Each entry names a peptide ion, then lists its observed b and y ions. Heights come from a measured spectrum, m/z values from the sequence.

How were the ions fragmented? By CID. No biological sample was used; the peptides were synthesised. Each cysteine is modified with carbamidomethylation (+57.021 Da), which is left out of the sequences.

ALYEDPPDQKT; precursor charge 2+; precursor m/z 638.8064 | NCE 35
185.13 1 b2
248.16 4 y2
343.18 1 y6(2+)
348.19 8 b3
376.22 5 y3
400.69 1 y7(2+)
465.21 1 y8(2+)
477.23 10 b4
491.25 2 y4
546.75 42 y9(2+)
579.28 4 b10(2+)
588.30 6 y5
592.26 60 b5
603.29 2 y10(2+)
685.35 100 y6
689.31 3 b6
786.37 2 b7
800.38 21 y7
901.39 7 b8
929.42 12 y8
1029.45 12 b9
1092.48 12 y9
1157.55 1 b10
1205.57 1 y10

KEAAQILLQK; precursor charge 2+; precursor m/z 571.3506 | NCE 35
258.14 25 b2
264.64 1 b5(2+)
275.17 12 y2
307.72 1 y5(2+)
321.18 1 b6(2+)
329.18 6 b3
377.73 4 b7(2+)
388.26 27 y3
400.22 8 b4
407.26 1 y7(2+)
434.27 2 b8(2+)
498.30 2 b9(2+)
501.34 35 y4
507.30 1 y9(2+)
528.28 7 b5
614.42 24 y5
641.36 24 b6
742.48 21 y6
754.45 36 b7
813.52 26 y7
867.53 41 b8
884.56 90 y8
995.59 32 b9
1013.60 100 y9

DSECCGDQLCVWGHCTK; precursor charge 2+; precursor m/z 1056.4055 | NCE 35
332.11 1 b3
408.19 15 y3
492.14 4 b4
524.23 1 y8(2+)
545.25 14 y4
602.27 50 y5
644.80 2 y10(2+)
652.17 2 b5
702.31 3 y11(2+)
709.19 6 b6
730.82 2 y12(2+)
788.35 91 y6
810.84 9 y13(2+)
824.22 19 b7
887.42 39 y7
890.85 41 y14(2+)
952.28 8 b8
955.38 14 y15(2+)
983.35 8 b16(2+)
998.89 100 y16(2+)
1047.45 74 y8
1065.36 11 b9
1160.53 36 y9
1225.39 9 b10
1288.59 52 y10
1324.46 22 b11
1403.62 8 y11
1460.64 26 y12
1510.54 14 b12
1567.56 4 b13
1620.67 8 y13
1704.62 13 b14
1780.70 2 y14
1864.65 6 b15
1965.70 2 b16

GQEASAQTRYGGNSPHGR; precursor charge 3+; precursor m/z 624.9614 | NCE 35
175.12 1 y1
185.10 1 y3(2+)
186.09 3 b2
232.14 1 y2
233.63 2 y4(2+)
277.15 1 y5(2+)
315.13 4 b3
334.17 1 y6(2+)
369.20 2 y3
386.17 3 b4
465.23 2 b9(2+)
466.25 6 y4
472.72 1 y9(2+)
473.20 2 b5
544.24 2 b6
546.76 3 b10(2+)
550.77 3 y10(2+)
553.28 3 y5
575.27 3 b11(2+)
601.29 11 y11(2+)
603.78 5 b12(2+)
660.80 1 b13(2+)
665.32 11 y12(2+)
667.33 1 y6
672.29 1 b7
700.84 18 y13(2+)
704.32 3 b14(2+)
724.35 3 y7
752.84 1 b15(2+)
773.34 1 b8
779.88 62 y15(2+)
781.37 8 y8
821.37 4 b16(2+)
844.40 100 y16(2+)
929.44 1 b9
944.43 3 y9
1092.51 1 b10
1149.53 1 b11
1206.55 1 b12

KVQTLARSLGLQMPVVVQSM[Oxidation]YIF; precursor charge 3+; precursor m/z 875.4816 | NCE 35
279.17 2 y2
321.20 1 b6(2+)
356.23 1 b3
399.25 2 b7(2+)
442.23 2 y3
457.28 1 b4
499.31 7 b9(2+)
527.82 3 b10(2+)
570.36 4 b5
584.36 7 b11(2+)
589.27 2 y4
641.40 2 b6
648.39 17 b12(2+)
676.30 7 y5
713.91 72 b13(2+)
762.44 4 b14(2+)
797.50 2 b7
804.36 15 y6
811.97 56 b15(2+)
861.51 51 b16(2+)
884.53 1 b8
903.43 12 y7
911.04 70 b17(2+)
975.07 49 b18(2+)
992.52 1 y17(2+)
997.62 1 b9
1002.50 12 y8
1018.59 9 b19(2+)
1028.04 4 y18(2+)
1054.64 1 b10
1084.58 2 y19(2+)
1092.11 54 b20(2+)
1101.56 2 y9
1167.72 1 b11
1173.64 100 b21(2+)
1198.62 18 y10
1230.18 19 b22(2+)
1248.67 1 y22(2+)
1295.78 1 b12
1329.66 6 y11
1426.82 1 b13
1457.72 3 y12
1523.87 1 b14
1570.80 1 y13
1622.94 1 b15
1627.82 1 y14
1740.91 1 y15
1827.94 1 y16

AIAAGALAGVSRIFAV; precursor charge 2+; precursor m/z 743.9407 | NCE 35
256.17 1 b3
327.20 1 b4
336.19 5 y3
384.22 1 b5
449.28 5 y4
455.26 4 b6
460.27 1 y9(2+)
519.81 7 b12(2+)
552.33 1 y11(2+)
568.35 7 b7
576.35 15 b13(2+)
605.38 35 y5
616.36 1 y13(2+)
639.38 15 b8
649.88 64 b14(2+)
651.88 3 y14(2+)
685.40 100 b15(2+)
692.41 18 y6
696.40 5 b9
708.42 1 y15(2+)
791.48 6 y7
795.47 14 b10
848.50 24 y8
882.50 30 b11
919.54 10 y9
1032.62 4 y10
1038.61 17 b12
1103.66 1 y11
1151.69 30 b13
1160.68 2 y12
1231.72 1 y13
1298.76 8 b14
1302.75 1 y14
1369.80 1 b15

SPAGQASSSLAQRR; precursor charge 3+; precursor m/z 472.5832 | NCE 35
175.12 1 y1
185.09 12 b2
256.13 11 b3
265.66 1 y4(2+)
313.15 2 b4
322.20 1 y5(2+)
331.22 1 y2
409.24 3 y7(2+)
441.21 4 b5
452.75 12 y8(2+)
459.28 3 y3
488.27 22 y9(2+)
512.25 1 b6
530.32 1 y4
552.30 13 y10(2+)
580.81 68 y11(2+)
599.28 1 b7
616.33 100 y12(2+)
621.32 3 b13(2+)
643.40 1 y5
664.86 9 y13(2+)
686.31 1 b8
730.43 1 y6
773.34 1 b9
886.43 1 b10
957.46 1 b11